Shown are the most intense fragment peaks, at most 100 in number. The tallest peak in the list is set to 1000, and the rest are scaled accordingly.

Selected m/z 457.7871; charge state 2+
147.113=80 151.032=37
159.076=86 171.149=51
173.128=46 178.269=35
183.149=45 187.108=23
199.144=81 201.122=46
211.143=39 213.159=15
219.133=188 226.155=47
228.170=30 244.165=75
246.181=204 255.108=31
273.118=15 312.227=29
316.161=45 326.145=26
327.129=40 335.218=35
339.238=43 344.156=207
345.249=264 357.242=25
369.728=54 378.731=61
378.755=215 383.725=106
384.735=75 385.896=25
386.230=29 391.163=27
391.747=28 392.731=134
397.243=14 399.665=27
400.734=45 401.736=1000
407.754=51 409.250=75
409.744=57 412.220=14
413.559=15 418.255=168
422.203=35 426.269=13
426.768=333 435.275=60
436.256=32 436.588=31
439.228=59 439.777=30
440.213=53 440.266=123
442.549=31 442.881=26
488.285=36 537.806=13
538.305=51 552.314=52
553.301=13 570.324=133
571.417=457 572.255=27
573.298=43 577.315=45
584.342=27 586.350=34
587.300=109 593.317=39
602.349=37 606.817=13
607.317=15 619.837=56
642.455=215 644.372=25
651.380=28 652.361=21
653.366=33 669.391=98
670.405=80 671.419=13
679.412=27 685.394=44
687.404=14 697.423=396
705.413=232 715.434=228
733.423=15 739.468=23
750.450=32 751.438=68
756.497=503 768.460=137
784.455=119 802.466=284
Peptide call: GTNALLVVK [99%]
Modifications: none | Calculated mass: 913.5597 Da | Mass error: -0.0 ppm | Cleavages seen: 6 of 8 | Protein match: RNA polymerase II-associated factor 1 homolog (PAF1, Q8N7H5) | Residues: 344-352 | Observed mass: 913.560 Da
Assignments:
mz,ion
756.497,y7
571.417,y5
345.249,y3
378.755,y7²⁺
642.455,y6
344.156,b4
246.181,y2
768.460,b8
570.324,b6
669.391,b7
159.076,b2
147.113,y1
751.438,b8-NH3
439.228,b5-H2O
440.213,b5-NH3
552.314,b6-H2O
316.161,a4
327.129,b4-NH3
750.450,b8-H2O
255.108,b3-H2O
228.170,y2-H2O
312.227,LVV internal
651.380,b7-H2O
326.145,b4-H2O
739.468,y7-NH3
652.361,b7-NH3
273.118,b3
553.301,b6-NH3

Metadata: The analysed material came from Homo sapiens. Sample conditions: extract: HLA ligand immunoaffinity purification; method: Orbitrap Fusion Lumos DDA. No protease was used to prepare these peptides. Fragmentation method: CID.